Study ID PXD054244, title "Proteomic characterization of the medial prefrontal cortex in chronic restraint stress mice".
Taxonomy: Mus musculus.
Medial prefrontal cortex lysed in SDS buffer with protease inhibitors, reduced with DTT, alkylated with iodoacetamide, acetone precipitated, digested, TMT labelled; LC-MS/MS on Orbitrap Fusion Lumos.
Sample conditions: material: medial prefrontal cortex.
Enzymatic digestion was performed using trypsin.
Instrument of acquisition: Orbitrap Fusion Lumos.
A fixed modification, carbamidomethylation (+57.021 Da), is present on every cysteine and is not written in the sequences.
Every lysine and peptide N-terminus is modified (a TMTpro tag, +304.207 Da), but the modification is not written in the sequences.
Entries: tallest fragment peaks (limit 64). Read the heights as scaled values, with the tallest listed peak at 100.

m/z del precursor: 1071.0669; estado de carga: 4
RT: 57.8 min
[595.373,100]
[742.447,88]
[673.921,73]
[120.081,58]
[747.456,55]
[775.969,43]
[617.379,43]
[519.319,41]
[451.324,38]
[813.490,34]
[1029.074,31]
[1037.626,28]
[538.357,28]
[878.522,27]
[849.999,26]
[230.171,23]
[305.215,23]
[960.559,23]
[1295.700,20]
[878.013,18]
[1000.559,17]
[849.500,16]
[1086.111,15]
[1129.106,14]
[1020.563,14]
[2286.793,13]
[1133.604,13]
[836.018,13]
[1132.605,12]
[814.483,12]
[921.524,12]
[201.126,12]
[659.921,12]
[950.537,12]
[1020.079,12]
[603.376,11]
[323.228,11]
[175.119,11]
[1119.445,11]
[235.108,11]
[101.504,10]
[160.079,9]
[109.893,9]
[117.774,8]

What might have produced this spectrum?
GENKPVLFGFGSGTGLSFADLASSNSGDFAFGSK [99%]

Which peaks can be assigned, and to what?
451.324 = y1, 538.357 = y2, 595.373 = y3, 742.447 = y4, 813.490 = y5, 960.559 = y6, 1132.605 = y8, 1037.626 = b4, 519.319 = b4++, 617.379 = b6++, 673.921 = b7++, 747.456 = b8++, 775.969 = b9++, 849.500 = b10++, 878.013 = b11++, 921.524 = b12++, 1000.559 = b14++, 1029.074 = b15++, 1295.700 = b20++, 1020.079 = b15-H2O++, 1020.563 = b15-NH3++, 201.126 = internal LS, 235.108 = internal SF, 120.081 = imm. F, 305.215 = tag ion, 849.999 = b10++ iso1, 878.522 = b11++ iso1, 1133.604 = y8 iso1